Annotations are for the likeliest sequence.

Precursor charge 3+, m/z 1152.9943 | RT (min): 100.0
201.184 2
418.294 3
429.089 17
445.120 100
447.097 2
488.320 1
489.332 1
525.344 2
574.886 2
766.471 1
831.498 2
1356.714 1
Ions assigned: 418.294 b1 | 488.320 y4 | 489.332 b2 | 525.344 b4²⁺ | 574.886 b5²⁺ | 766.471 b9²⁺ | 831.498 y7 | 1356.714 y12
Likeliest peptide: (itraq8)-LAQK(itraq8)VPTANLEDVLPLAEDLTEILSR (90%)
Formula: C140[13C]14H262N38[15N]2O48
Calculated monoisotopic mass: 3455.9701 Da
Precursor mass error: -2.6 ppm
Explained intensity: 10%
Bonds covered: 8 of 25
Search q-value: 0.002
Observed mass: 3455.961 Da

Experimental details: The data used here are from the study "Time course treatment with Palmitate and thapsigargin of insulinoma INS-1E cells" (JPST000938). Sample from Rattus rattus. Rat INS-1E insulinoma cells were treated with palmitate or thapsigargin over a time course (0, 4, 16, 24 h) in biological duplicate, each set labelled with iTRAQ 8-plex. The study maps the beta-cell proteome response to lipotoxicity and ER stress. Experimental condition: material: INS-1E insulinoma cells; strain: INS-1E. Enzymatic digestion was performed using trypsin. Recorded with HCD fragmentation (instrument: LTQ Orbitrap Velos).